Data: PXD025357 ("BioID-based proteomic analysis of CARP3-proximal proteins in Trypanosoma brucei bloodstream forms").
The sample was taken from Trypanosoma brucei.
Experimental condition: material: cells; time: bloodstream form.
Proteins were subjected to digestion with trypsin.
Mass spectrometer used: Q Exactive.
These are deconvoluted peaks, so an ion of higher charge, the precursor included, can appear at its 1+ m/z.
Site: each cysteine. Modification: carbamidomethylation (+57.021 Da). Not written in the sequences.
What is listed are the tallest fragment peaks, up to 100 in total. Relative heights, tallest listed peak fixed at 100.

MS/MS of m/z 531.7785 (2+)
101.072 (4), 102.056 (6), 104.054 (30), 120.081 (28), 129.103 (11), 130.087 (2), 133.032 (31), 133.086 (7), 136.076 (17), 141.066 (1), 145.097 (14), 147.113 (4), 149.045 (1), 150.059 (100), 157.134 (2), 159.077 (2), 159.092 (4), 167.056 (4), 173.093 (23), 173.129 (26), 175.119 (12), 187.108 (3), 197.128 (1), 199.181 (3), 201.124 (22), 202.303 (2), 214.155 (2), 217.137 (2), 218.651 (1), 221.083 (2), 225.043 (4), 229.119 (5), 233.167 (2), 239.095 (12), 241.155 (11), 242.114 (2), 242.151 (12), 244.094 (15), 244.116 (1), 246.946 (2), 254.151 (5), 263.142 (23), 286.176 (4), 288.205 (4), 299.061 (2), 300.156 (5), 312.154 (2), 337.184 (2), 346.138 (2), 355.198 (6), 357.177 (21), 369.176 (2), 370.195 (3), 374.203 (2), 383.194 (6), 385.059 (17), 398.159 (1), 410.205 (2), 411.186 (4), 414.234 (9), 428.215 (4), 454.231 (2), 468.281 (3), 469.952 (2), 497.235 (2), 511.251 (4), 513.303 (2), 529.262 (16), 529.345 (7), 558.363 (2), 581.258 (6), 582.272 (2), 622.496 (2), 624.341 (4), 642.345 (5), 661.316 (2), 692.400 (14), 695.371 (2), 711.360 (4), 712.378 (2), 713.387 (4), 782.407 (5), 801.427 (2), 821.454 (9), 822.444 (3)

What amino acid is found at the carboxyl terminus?
Methionine, M.

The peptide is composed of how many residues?
Peptide length = 10 residues.

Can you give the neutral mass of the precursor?
The m/z less the proton mass (1.00728), all multiplied by 2, is 1061.542 Da.

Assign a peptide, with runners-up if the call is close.
#1 TALQDLASLM [99%]

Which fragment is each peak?
150.059 = y1; 263.142 = y2; 173.093 = b2; 286.176 = b3; 414.234 = b4; 529.262 = b5; 642.345 = b6; 713.387 = b7; 511.251 = b5-H2O; 624.341 = b6-H2O; 695.371 = b7-H2O; 782.407 = b8-H2O; 145.097 = a2; 300.156 = internal DLA; 357.177 = internal LQD; 428.215 = internal ALQD; 101.072 = imm(Q); 104.054 = imm(M)